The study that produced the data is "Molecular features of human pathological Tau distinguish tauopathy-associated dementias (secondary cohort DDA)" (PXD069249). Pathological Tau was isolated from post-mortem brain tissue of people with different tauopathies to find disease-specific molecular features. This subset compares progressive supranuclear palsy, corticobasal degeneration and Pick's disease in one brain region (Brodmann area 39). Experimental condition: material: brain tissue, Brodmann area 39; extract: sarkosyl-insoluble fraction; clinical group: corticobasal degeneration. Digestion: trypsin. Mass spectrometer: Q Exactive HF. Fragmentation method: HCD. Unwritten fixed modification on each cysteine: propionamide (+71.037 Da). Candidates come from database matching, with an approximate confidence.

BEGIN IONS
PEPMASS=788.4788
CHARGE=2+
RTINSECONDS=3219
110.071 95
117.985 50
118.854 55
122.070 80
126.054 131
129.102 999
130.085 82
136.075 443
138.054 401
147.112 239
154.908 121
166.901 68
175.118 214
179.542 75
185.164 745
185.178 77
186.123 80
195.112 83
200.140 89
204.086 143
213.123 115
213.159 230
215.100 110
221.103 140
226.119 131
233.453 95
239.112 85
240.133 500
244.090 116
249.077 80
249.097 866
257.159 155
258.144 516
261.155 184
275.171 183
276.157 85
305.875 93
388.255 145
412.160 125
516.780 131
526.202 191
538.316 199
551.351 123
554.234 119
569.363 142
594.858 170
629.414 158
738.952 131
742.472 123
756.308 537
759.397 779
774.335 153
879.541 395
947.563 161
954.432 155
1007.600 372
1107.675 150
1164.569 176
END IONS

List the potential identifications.
  VIEKVQHIQLLQK - 0.90

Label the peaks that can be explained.
110.071  Imm-H
129.102  y1-H2O
130.085  y1-NH3
147.112  y1
185.164  a2
213.159  b2
257.159  y2-H2O
258.144  y2-NH3
275.171  y2
388.255  y3
538.316  b9²⁺
551.351  b5-H2O
569.363  b5
594.858  b10²⁺
738.952  y12²⁺
742.472  y6
879.541  y7
947.563  b8
1007.600  y8

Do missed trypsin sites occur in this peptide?
It contains 1, located after K4.

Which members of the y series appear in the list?
y1, y2, y3, y6, y7, y8 and y12.

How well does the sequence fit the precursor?
That is an error of -4.9 ppm, since the calculated m/z is 788.4827.

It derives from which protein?
Fibrinogen alpha chain (FGA, P02671), residues 145 to 157.